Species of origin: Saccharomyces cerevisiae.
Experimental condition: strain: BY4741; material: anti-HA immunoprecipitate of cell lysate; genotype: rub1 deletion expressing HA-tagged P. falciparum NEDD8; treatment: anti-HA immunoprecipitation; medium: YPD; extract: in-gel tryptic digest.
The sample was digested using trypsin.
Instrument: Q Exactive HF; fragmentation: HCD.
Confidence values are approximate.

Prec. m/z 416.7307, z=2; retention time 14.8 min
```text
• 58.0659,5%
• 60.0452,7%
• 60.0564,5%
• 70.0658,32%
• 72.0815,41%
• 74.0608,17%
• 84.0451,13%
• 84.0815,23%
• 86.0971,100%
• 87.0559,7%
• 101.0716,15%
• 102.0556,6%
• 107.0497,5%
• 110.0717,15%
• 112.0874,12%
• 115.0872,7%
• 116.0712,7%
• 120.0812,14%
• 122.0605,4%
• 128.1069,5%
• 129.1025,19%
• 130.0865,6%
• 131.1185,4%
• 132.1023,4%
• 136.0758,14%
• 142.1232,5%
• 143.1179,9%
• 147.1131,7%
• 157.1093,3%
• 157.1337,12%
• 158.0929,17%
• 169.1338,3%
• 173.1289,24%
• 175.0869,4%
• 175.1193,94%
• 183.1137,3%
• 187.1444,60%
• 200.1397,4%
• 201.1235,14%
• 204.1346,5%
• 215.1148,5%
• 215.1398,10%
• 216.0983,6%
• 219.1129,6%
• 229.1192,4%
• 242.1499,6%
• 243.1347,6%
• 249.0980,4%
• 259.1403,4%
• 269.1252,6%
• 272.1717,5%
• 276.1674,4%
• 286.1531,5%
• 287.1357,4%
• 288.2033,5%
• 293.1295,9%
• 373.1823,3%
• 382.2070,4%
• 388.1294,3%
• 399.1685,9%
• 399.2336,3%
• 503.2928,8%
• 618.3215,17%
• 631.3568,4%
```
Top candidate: TIDINTR (prob. 95%)
Modifications: none
Precursor mass error: +2.2 ppm
Intensity explained: 48%
Backbone bonds with an ion: 4 of 6
From protein: rRNA biogenesis protein RRP5 (RRP5, Q05022)
Species: Saccharomyces cerevisiae
Marked peaks: y1 at 175.1193, y2 at 276.1674, y4 at 503.2928, y5 at 618.3215, b2 at 215.1398, y1-H2O at 157.1093, y1-NH3 at 158.0929, y2-NH3 at 259.1403, y3-NH3 at 373.1823, a1 at 74.0608, a2 at 187.1444, internal ID-CO at 201.1235, internal NT at 216.0983, internal ID at 229.1192, imm. L/I at 86.0971, imm. N at 87.0559, imm. R-NH3 at 112.0874